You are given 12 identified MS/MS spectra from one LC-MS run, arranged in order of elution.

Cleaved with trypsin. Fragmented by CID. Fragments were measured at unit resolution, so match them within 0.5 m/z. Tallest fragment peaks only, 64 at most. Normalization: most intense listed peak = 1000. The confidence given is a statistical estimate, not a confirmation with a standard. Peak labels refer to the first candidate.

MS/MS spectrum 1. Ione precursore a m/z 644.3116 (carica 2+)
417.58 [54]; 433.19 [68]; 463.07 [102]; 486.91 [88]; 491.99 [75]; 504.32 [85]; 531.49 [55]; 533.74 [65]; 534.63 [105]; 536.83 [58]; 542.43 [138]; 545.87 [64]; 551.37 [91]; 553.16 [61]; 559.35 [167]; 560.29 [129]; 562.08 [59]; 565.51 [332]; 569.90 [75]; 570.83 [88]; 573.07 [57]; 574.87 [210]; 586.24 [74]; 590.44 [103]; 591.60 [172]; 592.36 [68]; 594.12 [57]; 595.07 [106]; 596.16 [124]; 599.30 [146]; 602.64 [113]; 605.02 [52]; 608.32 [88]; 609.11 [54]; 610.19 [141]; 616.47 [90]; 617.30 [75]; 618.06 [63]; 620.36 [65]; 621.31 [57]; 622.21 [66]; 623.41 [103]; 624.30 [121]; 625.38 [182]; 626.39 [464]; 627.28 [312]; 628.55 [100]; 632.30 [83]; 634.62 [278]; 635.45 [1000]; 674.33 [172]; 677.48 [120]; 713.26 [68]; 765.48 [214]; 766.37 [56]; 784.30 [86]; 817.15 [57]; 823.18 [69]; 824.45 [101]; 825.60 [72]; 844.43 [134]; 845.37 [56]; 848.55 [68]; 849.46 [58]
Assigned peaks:
ion	m/z
y5	433.19
y6 +A	504.32
y8 +VA	674.33
y10 +GI	844.43
y12 2+ +GA	486.91
y13 2+ +E	551.37
b8	713.26
b9 +A	784.30
b7-H2O	596.16
precursor-H2O 2+	635.45
y10 M+1	845.37
Call: GEEGAGIVAAGGDGK
ID confidence: 0.99
Elemental formula: C52H86N16O22

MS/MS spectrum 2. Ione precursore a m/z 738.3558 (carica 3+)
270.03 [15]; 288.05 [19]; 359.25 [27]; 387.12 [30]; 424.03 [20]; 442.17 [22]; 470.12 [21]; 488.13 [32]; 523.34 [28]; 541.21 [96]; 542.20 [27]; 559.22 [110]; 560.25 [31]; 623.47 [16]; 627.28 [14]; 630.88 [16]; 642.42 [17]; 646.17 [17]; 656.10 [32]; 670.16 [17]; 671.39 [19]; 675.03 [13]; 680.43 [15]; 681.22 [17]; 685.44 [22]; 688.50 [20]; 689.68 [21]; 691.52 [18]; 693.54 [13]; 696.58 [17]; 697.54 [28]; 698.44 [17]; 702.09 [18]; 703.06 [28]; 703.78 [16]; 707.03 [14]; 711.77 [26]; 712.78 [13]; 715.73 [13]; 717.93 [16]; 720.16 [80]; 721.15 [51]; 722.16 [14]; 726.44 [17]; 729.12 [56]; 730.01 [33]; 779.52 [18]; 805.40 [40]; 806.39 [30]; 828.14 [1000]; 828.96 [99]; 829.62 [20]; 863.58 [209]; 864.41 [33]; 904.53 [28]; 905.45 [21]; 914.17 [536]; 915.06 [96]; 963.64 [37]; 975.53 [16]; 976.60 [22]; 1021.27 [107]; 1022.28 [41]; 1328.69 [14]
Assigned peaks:
ion	m/z
y19 2+	828.14
y20 2+ +A	863.58
y21 2+ +T	914.17
y22 2+ +V	963.64
y23 2+ +D	1021.27
b5	488.13
b6 +A	559.22
b7 +P	656.10
b17 2+	720.16
b5-H2O	470.12
b6-H2O	541.21
b6-H2O M+1	542.20
b6 M+1	560.25
Call: ATDVTAPGGGALAGGSRPSEGGGDR
ID confidence: 0.90
Elemental formula: C88H145N31O36

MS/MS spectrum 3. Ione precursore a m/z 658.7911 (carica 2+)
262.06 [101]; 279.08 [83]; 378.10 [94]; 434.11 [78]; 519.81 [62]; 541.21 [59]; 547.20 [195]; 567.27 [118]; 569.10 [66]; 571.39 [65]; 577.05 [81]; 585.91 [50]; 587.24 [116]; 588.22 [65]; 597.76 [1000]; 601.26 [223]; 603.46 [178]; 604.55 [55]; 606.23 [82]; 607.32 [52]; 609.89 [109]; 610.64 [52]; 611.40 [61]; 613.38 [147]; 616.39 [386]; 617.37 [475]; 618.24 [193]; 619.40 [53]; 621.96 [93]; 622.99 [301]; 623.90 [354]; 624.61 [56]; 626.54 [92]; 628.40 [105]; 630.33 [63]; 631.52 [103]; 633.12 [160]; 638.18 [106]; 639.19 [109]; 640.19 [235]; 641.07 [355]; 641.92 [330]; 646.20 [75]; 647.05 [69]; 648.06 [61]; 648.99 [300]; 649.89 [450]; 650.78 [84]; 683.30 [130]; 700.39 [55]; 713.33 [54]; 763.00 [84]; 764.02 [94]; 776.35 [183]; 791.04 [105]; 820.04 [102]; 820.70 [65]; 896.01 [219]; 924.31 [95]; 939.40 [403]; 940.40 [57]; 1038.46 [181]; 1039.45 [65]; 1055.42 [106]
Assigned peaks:
ion	m/z
y2 +SR	262.06
y4 +GD	434.11
y5 +L	547.20
y7 +ND	776.35
y8 +Y	939.40
y9 +V	1038.46
y9 2+	519.81
b2 +YD	279.08
b3 +V	378.10
b4 +Y	541.21
b9	1055.42
b5-NH3	638.18
precursor-H2O 2+	649.89
y9 M+1	1039.45
Call: YDVYNDLGDSR
ID confidence: 0.99
Elemental formula: C56H81N15O22

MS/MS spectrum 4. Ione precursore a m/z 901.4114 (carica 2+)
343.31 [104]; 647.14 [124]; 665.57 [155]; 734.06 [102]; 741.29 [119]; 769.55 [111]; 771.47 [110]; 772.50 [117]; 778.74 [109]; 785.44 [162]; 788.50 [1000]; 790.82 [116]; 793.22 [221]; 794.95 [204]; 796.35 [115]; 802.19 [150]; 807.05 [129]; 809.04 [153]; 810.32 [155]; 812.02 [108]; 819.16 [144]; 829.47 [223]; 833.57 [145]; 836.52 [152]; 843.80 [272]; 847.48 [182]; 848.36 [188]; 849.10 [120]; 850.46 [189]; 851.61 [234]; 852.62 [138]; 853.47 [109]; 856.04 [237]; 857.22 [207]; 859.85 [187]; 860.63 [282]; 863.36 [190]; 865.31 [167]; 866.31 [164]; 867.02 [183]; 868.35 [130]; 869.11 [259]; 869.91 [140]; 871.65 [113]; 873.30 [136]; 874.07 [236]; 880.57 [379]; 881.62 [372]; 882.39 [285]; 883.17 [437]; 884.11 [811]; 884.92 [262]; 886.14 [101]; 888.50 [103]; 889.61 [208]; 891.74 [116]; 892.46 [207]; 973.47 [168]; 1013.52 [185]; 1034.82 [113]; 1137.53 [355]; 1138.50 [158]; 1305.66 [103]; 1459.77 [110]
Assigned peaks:
ion	m/z
y7	793.22
y10 +TDQ	1137.53
b8-H2O	863.36
y12-H2O or b12-NH3	1305.66
precursor-H2O 2+	892.46
Call: AEYDSVTDQEALDAFK
ID confidence: 0.90
Elemental formula: C78H116N18O31

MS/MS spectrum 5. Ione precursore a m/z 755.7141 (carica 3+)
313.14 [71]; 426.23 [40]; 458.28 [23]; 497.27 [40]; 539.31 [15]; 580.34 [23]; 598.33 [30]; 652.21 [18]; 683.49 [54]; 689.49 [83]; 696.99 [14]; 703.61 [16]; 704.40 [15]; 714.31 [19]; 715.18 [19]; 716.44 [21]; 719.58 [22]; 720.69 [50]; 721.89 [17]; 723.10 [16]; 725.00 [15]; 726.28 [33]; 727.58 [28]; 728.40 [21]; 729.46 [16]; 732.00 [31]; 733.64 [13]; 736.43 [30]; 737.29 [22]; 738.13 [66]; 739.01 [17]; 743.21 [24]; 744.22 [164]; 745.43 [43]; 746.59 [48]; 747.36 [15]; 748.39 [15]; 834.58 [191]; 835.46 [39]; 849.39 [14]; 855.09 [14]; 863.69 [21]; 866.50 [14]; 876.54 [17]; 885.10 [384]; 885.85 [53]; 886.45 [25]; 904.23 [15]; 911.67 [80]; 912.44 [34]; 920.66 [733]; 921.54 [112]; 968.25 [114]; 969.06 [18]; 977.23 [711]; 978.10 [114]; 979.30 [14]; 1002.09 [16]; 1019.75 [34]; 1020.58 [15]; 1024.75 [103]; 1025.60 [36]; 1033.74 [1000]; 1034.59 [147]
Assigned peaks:
ion	m/z
y4	458.28
y14 2+	834.58
y15 2+ +T	885.10
y16 2+ +A	920.66
y17 2+ +L	977.23
y18 2+ +L	1033.74
y18 3+	689.49
b3 +AQL	313.14
b4 +L	426.23
b5 +A	497.27
b6 +T	598.33
y16-H2O 2+	911.67
y18-H2O 2+	1024.75
b6-H2O	580.34
y17-H2O 2+ or y17-NH3 2+	968.25
Call: AQLLATFNNYNDTFGHPITK
ID confidence: 0.90
Elemental formula: C103H153N27O31

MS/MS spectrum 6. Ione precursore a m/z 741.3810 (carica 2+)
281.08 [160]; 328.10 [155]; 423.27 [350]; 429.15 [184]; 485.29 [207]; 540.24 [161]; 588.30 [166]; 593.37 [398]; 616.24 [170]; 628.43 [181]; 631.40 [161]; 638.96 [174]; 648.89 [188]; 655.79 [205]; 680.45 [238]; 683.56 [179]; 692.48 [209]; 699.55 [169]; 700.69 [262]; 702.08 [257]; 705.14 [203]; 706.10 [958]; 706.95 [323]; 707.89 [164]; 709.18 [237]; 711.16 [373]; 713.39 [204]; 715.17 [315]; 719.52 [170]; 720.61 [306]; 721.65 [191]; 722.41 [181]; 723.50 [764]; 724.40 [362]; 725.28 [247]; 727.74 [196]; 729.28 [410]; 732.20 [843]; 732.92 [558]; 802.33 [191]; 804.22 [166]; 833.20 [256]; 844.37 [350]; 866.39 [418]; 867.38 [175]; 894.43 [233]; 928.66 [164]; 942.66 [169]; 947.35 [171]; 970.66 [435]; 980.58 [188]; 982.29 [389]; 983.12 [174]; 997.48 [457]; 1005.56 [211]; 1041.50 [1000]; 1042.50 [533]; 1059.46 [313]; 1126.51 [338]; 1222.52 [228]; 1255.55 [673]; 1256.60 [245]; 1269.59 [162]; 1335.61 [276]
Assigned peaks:
ion	m/z
y3 +YLK	423.27
y5 +GL	593.37
y6 +S	680.45
y8 +EG	866.39
y9 +M	997.48
y10 +E	1126.51
y11 +E	1255.55
y11 2+	628.43
b4	485.29
b5 +M	616.24
b7 +EG	802.33
b10 +SGL	1059.46
b11 +Y	1222.52
b12 +L	1335.61
b10-H2O	1041.50
a3	328.10
a5	588.30
precursor-H2O 2+	732.20
y8 M+1	867.38
b10-H2O M+1	1042.50
y11 M+1	1256.60
Call: LLEEMEGSGLYLK
ID confidence: 0.99
Elemental formula: C66H108N14O22S

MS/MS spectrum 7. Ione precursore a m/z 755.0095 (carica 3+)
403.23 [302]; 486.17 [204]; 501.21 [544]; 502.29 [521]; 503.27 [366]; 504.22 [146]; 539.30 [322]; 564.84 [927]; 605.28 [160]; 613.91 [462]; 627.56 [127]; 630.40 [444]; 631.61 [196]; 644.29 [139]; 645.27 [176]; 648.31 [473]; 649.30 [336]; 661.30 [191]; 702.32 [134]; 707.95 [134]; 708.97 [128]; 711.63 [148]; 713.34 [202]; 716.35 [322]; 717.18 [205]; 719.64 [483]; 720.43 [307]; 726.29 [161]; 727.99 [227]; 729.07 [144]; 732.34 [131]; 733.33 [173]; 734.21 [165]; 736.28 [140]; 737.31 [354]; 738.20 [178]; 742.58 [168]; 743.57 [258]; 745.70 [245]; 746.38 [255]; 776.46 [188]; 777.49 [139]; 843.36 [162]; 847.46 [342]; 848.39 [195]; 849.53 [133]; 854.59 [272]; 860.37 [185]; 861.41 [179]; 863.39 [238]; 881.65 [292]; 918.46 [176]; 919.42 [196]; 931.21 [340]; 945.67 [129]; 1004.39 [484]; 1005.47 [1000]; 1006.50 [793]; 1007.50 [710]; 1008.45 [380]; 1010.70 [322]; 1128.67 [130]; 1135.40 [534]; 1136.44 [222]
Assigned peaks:
ion	m/z
y4	403.23
y5 +V	502.29
y7 +DV	716.35
y11	1128.67
y11 2+	564.84
y12 2+ +M	630.40
y18 2+	1010.70
b8	1004.39
b9 +M	1135.40
b15 2+	881.65
b16 2+ +V	931.21
b9 M+1	1136.44
Call: NEPEEELYMPDTVDVVGGNR
ID confidence: 0.90
Elemental formula: C95H147N25O37S

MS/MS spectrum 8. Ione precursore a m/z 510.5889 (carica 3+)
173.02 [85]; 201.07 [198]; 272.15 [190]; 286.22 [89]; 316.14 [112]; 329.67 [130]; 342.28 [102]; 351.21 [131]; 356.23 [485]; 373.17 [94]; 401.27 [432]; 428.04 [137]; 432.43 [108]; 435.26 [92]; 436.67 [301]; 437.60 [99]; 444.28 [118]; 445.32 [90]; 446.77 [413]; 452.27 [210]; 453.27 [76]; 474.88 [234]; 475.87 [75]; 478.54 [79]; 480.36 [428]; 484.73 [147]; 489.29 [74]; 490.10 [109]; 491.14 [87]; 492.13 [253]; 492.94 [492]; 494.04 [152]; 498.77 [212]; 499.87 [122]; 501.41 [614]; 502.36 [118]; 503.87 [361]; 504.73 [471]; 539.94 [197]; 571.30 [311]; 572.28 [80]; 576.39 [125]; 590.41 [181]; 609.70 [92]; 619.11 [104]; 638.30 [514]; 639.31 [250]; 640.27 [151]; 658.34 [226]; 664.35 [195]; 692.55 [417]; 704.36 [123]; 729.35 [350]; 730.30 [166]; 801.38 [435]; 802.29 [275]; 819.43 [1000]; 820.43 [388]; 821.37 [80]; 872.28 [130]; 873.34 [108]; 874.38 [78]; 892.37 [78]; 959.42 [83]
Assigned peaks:
ion	m/z
y3 +GFK	351.21
y4 +T	452.27
y5 +W	638.30
y6 +Y	801.38
y6 2+	401.27
y7 +A	872.28
y7 2+	436.67
y8 +S	959.42
y8 2+	480.36
b2 +RD	272.15
b4 +WL	571.30
b4 2+	286.22
b5 +S	658.34
b5 2+	329.67
b6 +A	729.35
b7 +Y	892.37
b7 2+	446.77
b8 2+ +W	539.94
b9 2+ +T	590.41
b10 2+ +G	619.11
b11 2+ +F	692.55
y4-NH3	435.26
b6-H2O 2+	356.23
precursor-H2O 3+	504.73
y4 M+1	453.27
b4 M+1	572.28
y5 M+1	639.31
b6 M+1	730.30
y6 M+1	802.29
Call: RDWLSAYWTGFK
ID confidence: 0.99
Elemental formula: C74H100N18O18

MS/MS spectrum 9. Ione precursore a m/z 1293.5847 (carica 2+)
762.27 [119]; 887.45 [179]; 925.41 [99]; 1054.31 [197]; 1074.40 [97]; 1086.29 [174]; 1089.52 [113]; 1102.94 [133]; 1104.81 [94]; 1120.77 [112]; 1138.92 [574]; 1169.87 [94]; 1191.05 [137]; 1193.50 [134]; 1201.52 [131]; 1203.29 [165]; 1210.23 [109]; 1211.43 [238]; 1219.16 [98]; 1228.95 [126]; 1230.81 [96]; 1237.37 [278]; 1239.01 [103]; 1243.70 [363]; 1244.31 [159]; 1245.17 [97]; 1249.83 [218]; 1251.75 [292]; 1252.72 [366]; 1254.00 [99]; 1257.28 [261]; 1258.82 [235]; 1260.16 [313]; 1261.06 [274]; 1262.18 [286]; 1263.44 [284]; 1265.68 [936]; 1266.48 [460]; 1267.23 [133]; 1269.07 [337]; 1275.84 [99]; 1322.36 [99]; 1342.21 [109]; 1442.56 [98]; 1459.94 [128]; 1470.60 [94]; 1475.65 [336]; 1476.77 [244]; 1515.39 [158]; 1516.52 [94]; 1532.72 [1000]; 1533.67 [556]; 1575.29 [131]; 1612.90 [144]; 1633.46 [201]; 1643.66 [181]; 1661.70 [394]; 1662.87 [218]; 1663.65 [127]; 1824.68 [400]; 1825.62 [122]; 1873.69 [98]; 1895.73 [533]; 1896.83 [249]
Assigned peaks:
ion	m/z
y7	887.45
y10 +FND	1263.44
y12 +PD	1475.65
y13 +G	1532.72
y14 +E	1661.70
y15 +Y	1824.68
y16 +A	1895.73
b7	762.27
b8 +Y	925.41
b9 +E	1054.31
b13	1470.60
y14-H2O	1643.66
y12 M+1	1476.77
y13 M+1	1533.67
y14 M+1	1662.87
y15 M+1	1825.62
y16 M+1	1896.83
Call: LGEDYIAYEGPDFNDLDENLQR
ID confidence: 0.90
Elemental formula: C113H164N28O42

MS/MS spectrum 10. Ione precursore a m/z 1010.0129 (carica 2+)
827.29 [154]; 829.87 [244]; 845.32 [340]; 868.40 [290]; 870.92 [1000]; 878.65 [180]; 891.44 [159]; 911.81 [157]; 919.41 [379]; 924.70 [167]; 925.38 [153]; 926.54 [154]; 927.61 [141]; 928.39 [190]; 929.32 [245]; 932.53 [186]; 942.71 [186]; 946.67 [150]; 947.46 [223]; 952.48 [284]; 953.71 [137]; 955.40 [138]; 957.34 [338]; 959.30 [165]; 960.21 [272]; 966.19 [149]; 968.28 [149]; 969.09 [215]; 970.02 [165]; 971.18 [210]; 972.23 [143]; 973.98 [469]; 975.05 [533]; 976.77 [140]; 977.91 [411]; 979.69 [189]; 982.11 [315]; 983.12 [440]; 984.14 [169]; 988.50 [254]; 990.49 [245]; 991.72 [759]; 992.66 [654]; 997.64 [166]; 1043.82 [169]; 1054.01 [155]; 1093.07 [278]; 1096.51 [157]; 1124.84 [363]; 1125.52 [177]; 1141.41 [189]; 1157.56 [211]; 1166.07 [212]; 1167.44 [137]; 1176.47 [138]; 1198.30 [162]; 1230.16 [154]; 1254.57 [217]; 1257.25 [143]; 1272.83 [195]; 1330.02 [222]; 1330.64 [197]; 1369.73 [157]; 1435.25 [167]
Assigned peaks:
ion	m/z
y8	891.44
y10 +SY	1141.41
y11 +I	1254.57
b9	878.65
b10-H2O	947.46
Call: LGLPDVGLISYGEMVDQGR
ID confidence: 0.90
Elemental formula: C88H143N23O29S

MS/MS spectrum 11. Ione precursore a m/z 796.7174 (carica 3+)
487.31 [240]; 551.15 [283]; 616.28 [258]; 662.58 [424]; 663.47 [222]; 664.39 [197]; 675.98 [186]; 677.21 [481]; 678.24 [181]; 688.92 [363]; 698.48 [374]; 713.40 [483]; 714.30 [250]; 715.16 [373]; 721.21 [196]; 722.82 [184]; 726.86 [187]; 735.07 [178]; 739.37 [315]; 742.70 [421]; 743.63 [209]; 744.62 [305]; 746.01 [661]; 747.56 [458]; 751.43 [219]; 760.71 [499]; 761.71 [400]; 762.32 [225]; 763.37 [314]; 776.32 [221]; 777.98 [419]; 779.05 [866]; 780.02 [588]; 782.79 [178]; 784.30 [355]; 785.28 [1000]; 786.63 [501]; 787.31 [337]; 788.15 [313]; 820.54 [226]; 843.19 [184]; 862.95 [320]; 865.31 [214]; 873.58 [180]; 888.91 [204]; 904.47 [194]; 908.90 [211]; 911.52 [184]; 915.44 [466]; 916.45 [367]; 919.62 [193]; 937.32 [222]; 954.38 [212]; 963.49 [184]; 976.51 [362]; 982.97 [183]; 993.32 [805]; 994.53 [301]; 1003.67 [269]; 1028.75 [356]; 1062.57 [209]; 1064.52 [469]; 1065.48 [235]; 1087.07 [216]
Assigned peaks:
ion	m/z
y5	551.15
y7 +SI	751.43
y8 +N	865.31
y14 2+	742.70
y18 2+	963.49
b8	904.47
b12 2+	698.48
b13 2+ +G	726.86
b14 2+ +A	762.32
b16 2+ +NS	862.95
b17 2+ +I	919.62
b19 2+ +FA	1028.75
y10 or b18 2+	993.32
y11 or b9	1064.52
Call: FSMPEQALC[Carbamidomethyl]FLAGANSIFAGEK
ID confidence: 0.90
Elemental formula: C107H162N26O32S2

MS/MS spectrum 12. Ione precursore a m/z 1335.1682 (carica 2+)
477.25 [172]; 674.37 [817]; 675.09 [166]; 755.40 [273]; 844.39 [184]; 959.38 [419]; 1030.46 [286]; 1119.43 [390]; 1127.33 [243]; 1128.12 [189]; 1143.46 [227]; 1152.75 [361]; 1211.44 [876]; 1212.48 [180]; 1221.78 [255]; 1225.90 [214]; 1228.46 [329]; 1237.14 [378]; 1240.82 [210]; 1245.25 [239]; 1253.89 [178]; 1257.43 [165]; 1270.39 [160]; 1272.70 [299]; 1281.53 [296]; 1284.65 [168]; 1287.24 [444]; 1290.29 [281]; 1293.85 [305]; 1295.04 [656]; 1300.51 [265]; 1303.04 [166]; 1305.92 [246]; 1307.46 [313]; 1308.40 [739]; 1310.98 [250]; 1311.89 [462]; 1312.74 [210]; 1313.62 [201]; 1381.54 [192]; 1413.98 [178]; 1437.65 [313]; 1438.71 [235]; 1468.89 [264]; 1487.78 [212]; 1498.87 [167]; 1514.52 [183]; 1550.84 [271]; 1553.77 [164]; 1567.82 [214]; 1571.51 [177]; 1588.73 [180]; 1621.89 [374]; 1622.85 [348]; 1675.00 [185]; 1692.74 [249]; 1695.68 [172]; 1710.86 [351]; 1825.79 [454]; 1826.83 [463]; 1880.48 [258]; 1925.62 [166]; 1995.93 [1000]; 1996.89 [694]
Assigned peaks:
ion	m/z
y6	674.37
y8 +GI	844.39
y9 +D	959.38
y11 +HD	1211.44
y13 +IL	1437.65
y14 +L	1550.84
y15 +A	1621.89
b11	1119.43
b16	1710.86
b17 +D	1825.79
b19 +GI	1995.93
b10-H2O	1030.46
y16 or b16-H2O	1692.74
y11 M+1	1212.48
y13 M+1	1438.71
y15 M+1	1622.85
b17 M+1	1826.83
b19 M+1	1996.89
Call: [Acetyl]-SSSEVAC[Carbamidomethyl]TLAALILHDDGIPITSEK
ID confidence: 0.90
Elemental formula: C114H189N29O42S